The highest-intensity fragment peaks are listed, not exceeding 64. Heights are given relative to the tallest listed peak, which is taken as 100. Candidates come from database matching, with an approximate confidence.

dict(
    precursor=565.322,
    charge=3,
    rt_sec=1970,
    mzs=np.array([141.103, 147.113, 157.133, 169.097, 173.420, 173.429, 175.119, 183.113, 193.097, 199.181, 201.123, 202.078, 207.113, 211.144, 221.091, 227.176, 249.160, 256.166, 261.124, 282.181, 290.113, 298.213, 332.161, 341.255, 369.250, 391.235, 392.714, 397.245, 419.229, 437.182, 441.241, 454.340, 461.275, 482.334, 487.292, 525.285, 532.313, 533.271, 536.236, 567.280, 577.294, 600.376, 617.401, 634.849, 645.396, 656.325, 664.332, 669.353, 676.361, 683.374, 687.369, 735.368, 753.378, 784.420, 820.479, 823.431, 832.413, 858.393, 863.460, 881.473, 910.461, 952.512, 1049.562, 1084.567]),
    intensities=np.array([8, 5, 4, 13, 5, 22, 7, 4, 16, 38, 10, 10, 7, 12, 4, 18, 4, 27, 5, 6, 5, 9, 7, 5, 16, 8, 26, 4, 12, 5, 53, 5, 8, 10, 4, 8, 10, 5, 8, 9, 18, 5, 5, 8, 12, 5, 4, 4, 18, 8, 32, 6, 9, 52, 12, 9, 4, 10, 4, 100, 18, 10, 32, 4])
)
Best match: ILAALYPAPPPEDKAK
Probability: 99%
Chemical formula: C80H128N18O22 | Monoisotopic mass: 1692.9451 Da | Intensity explained: 67% | Taxon: Salmo salar | Neutral mass: 1692.944 Da
Peaks accounted for:
- y1, 147.113
- y4, 461.275
- y6, 687.369
- y7, 784.420
- y7 2+, 392.714
- y8, 881.473
- y8 2+, 441.241
- y9, 952.512
- y10, 1049.562
- y10 2+, 525.285
- b2, 227.176
- b3, 298.213
- b4, 369.250
- b5, 482.334
- b6, 645.396
- y2-NH3, 201.123
- y6-H2O, 669.353
- y8-H2O, 863.460
- a2, 199.181
- a4, 341.255
- a5, 454.340
- a6, 617.401
- internal-PA-CO, 141.103
- internal-PA, 169.097
- internal-LAA, 256.166
- internal-YP, 261.124
- internal-YPA, 332.161
- internal-AALY, 419.229
- internal-PPPED, 536.236
- internal-PPEDK, 567.280
- internal-PPPEDK, 664.332
Apparently also in the isolation window: GYSFVTTAER, charge 2, m/z 565.78; its peaks: y1 175.119, b2 221.091, y5 577.294, y6 676.361, y7 823.431, y8 910.461

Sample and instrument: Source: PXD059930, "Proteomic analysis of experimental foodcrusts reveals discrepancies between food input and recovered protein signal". The proteins underwent trypsin digestion. Acquisition details: instrument Orbitrap Fusion, fragmentation HCD.